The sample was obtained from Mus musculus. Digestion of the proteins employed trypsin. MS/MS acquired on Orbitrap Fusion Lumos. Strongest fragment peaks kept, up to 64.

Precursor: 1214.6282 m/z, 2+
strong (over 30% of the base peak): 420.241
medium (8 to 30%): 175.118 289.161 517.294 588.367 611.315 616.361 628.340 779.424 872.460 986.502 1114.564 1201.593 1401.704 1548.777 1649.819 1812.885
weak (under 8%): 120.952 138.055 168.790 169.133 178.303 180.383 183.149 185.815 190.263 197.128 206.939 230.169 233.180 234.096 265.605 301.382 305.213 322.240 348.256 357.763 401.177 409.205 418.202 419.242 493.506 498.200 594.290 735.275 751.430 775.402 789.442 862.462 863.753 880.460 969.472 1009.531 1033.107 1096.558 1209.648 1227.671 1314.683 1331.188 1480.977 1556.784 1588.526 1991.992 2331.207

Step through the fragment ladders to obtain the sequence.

The precursor at m/z 1214.6282, charge 2+, has a neutral mass of 2427.242 Da.

Beginning at water plus a proton (19.018), read the y ions from the C-terminus:
y1 175.118: +156.100 = R
y2 289.161: +114.043 = N
y3 418.202: +129.041 = E
y5 628.340: +210.138 = maybe L/I + P; order not shown
y6 775.402: +147.062 = F
y7 872.460: +97.058 = P
y8 986.502: +114.042 = N
y10 1201.593: +215.091 = maybe N + T, or Q + S; order not shown
y12 1401.704: +200.111 = maybe L/I + S, or T + V; order not shown
y13 1548.777: +147.073 = F
y14 1649.819: +101.042 = T
y15 1812.885: +163.066 = Y
Step from the last y ion to MH+: 615.36 = a gap, not read here

Reading from the N-terminal end, the b series starts at a proton (1.007):
b1 420.241: +419.234 = D with the terminal +304.21
b2 517.294: +97.053 = P
b3 616.361: +99.067 = V
b4 779.424: +163.063 = Y
b? 1114.564: +335.140 = a gap, not read here
b? 1314.683: +200.119 = maybe L/I + S, or T + V; order not shown
b? 1556.784: +242.101 = maybe N + Q; order not shown

From b 1114.564, y 1401.704 and the neutral mass: 87.01 = S
From b 1114.564, y 1201.593 and the neutral mass: 113.10 = L/I
From b 1314.683, y 1201.593 and the neutral mass: 87.02 = S
From b 1314.683, y 986.502 and the neutral mass: 128.07 = Q

That gives (tmtpro)-DPVYTFSLSQNPF{210.138}ENR; these steps do not settle the rest. L is written for L/I.

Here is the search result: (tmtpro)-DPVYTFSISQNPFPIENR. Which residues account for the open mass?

PI accounts for the 210.138 gap (calc. 210.137).
Whole peptide: calculated 2427.240 Da, measured 2427.242.

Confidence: 99%
Fragment ions: 175.118 y1, 289.161 y2, 418.202 y3, 628.340 y5, 775.402 y6, 872.460 y7, 986.502 y8, 1201.593 y10, 1401.704 y12, 1548.777 y13, 1649.819 y14, 1812.885 y15, 420.241 b1, 517.294 b2, 616.361 b3, 779.424 b4, 1114.564 b7, 1314.683 b9, 1556.784 b11, 401.177 y3-NH3, 611.315 y5-NH3, 969.472 y8-NH3, 1991.992 y17-NH3, 862.462 b5-H2O, 1009.531 b6-H2O, 1096.558 b7-H2O, 1209.648 b8-H2O, 588.367 a3, 751.430 a4, 169.133 internal PV-CO, 197.128 internal PV, 305.213 tag ion